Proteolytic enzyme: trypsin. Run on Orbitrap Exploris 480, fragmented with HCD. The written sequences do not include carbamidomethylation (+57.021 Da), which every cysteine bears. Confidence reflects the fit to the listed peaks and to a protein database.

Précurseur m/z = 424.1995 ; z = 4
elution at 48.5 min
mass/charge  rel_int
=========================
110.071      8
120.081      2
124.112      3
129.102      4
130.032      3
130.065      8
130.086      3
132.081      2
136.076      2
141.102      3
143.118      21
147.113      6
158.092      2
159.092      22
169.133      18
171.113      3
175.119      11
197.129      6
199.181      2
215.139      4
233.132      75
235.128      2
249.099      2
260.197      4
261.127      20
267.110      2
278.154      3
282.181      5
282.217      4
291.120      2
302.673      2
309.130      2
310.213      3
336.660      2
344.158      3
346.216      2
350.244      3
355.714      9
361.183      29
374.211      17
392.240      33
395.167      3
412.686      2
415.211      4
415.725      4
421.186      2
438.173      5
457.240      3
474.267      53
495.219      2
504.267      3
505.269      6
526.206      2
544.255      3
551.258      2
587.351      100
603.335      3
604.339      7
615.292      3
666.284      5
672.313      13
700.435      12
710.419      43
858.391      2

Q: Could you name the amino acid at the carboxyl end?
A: The residue is lysine (K).

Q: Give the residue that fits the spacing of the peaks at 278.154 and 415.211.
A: With a residue mass of 137.059, histidine (H) matches the gap of 137.057.

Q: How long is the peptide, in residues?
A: Length: 15 residues.

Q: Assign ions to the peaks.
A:
y1	147.11
y2	278.15
y3	415.21
y4	544.26
y5	615.29
y6	672.31
y6^2	336.66
y7	858.39
b2	171.11
b7^2	361.18
y1-18	129.10
y1-17	130.09
y2-17	261.13
y7-17^2	421.19
a2	143.12
internal GNH	309.13
internal GAEH	395.17
internal GNHE	438.17
internal HELD	495.22
immonium H	110.07
immonium W	159.09

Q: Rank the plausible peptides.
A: AVGNHELDWGAEHMK (prob. 99%)

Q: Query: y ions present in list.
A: y1, y2, y3, y4, y5, y6 and y7.